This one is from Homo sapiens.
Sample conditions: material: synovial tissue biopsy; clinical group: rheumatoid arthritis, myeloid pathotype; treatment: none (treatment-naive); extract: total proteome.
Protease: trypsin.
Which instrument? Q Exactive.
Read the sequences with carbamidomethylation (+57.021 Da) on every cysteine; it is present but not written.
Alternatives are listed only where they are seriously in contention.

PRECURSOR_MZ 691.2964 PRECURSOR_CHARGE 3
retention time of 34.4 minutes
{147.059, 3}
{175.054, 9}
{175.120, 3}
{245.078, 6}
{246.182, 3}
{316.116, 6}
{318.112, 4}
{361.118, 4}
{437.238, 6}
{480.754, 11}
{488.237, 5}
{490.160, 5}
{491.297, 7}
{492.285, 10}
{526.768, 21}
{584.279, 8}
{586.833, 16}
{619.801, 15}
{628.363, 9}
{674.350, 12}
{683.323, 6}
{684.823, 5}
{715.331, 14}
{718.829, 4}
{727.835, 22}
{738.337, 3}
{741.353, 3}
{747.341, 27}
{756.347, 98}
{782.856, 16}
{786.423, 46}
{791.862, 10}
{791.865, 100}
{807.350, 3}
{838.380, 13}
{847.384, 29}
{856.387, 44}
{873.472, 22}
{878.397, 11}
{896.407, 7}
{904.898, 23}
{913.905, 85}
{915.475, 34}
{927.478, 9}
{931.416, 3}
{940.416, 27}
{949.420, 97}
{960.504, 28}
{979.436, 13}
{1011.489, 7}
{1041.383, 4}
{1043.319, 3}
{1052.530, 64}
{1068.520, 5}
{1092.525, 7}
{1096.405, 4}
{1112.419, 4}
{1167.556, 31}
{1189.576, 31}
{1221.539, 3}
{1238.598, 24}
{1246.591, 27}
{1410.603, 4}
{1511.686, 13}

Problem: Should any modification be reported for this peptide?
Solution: Yes, it is modified: carbamylation on the N-terminus.

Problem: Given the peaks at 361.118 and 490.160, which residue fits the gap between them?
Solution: The match is glutamate (E): gap 129.042, residue mass 129.043.

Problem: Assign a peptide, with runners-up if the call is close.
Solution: [Carbamyl]-MADEAGSEADHEGTHSTKR
Estimated confidence: fairly confident, 85%

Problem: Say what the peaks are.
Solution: 791.865 y15^2, 756.347 y14^2, 949.420 y18^2, 913.905 y17^2, 1052.530 y9, 786.423 y7, 856.387 y16^2, 915.475 y8, 1167.556 y10, 847.384 y16-H2O^2, 940.416 y18-H2O^2, 747.341 y14-H2O^2, 1238.598 y11, 904.898 y17-H2O^2, 727.835 y13^2, 526.768 y9^2, 782.856 y15-H2O^2, 619.801 y11^2, 1511.686 y14, 175.054 b1, 628.363 y5, 584.279 y10^2, 491.297 y4, 316.116 int(ADE), 245.078 int(DE), 490.160 b4, 361.118 b3, 718.829 y13-H2O^2, 147.059 a1, 175.120 y1

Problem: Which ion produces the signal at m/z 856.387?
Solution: m/z 856.387 is due to y16^2, that is, the last 16 residues (EAGSEADHEGTHSTKR), charge 2+.

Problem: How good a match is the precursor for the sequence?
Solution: The theoretical value, m/z 691.2960, yields a relative error of +0.6 ppm.